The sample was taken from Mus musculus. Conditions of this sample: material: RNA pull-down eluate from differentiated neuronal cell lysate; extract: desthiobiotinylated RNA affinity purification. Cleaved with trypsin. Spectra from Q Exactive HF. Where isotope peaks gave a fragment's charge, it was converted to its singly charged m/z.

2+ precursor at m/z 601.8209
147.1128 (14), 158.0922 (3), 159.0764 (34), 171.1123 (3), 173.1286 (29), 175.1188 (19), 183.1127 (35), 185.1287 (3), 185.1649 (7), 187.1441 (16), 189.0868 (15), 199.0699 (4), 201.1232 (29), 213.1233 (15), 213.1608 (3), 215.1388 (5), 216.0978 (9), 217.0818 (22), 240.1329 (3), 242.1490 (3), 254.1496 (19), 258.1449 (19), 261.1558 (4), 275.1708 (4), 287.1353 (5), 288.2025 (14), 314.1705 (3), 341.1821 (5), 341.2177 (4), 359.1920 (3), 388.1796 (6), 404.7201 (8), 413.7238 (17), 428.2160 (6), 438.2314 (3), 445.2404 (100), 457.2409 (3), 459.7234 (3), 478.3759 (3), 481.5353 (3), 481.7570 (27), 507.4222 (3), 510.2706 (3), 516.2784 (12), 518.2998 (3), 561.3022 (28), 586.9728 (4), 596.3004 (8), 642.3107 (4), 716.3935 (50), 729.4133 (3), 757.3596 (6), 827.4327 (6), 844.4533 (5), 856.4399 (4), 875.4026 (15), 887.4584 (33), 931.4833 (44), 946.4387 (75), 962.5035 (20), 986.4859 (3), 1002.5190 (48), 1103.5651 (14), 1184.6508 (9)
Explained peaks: 147.11 y1+ +K | 261.16 y2+ +N | 445.24 y4+ +PS | 516.28 y5+ +A | 716.39 y7+ +LS | 844.45 y8+ +Q | 931.48 y9+ +S | 1002.52 y10+ +A | 1103.57 y11+ +T | 201.12 b2+ +VT | 359.19 b4+ +AS | 428.22 y4-NH3+ | 827.43 y8-NH3+ | 413.72 y8-H2O++ | 457.24 y9-H2O++ | 183.11 b2-H2O+ | 254.15 b3-H2O+ | 341.18 b4-H2O+ | 173.13 a2+ | 159.08 int AS | 216.10 int SQ | 242.15 int QL | 287.14 int ASQ | 388.18 int TASQ
Matches:
1. VTASQLSAPSNK - almost certain
Calculated mass: 1201.6303 Da
Mass error: -2.5 ppm
Bond coverage: 9 of 11
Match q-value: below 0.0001
Source protein: Serine/threonine-protein kinase MRCK alpha (Cdc42bpa, Q3UU96)
Organism: Mus musculus
Observed mass: 1201.627 Da
Residues whose order the peaks leave open: L6-S7, P9-S10